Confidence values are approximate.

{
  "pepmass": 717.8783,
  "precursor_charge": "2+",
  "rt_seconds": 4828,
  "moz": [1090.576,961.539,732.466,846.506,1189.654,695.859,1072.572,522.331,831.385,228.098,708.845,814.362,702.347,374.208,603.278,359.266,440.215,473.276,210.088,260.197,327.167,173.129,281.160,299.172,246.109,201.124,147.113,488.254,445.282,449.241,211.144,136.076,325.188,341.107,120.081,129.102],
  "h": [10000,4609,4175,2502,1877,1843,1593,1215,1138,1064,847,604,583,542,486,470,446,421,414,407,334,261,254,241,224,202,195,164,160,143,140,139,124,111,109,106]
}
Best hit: GSTVEDNPLYVLK
How sure: 99%
Theoretical neutral mass: 1433.7402 Da
Precursor error: +1.3 ppm
Bonds covered: 9 of 12
Species: Homo sapiens
Order taken from the database: G1-T3, P8-L9
Matched peaks: 1090.576 = y9, 961.539 = y8, 732.466 = y6, 846.506 = y7, 1189.654 = y10, 1072.572 = y9-H2O, 522.331 = y4, 228.098 = b3-H2O, 374.208 = PLY internal, 359.266 = y3, 440.215 = DNPL internal, 473.276 = PLYV internal, 260.197 = y2, 327.167 = b4-H2O, 173.129 = TV-CO internal, 246.109 = b3, 201.124 = TV internal, 147.113 = y1, 488.254 = NPLY internal, 211.144 = PL internal, 136.076 = imm. Y, 325.188 = NPL internal, 129.102 = y1-H2O

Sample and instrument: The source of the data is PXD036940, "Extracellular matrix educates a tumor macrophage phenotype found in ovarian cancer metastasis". The sample was sourced from Homo sapiens. Conditions of this sample: clinical group: ovarian cancer metastasis; extract: ECM enrichment, urea solubilization, trypsin digest. Protease used: trypsin. Spectrometer: Q Exactive.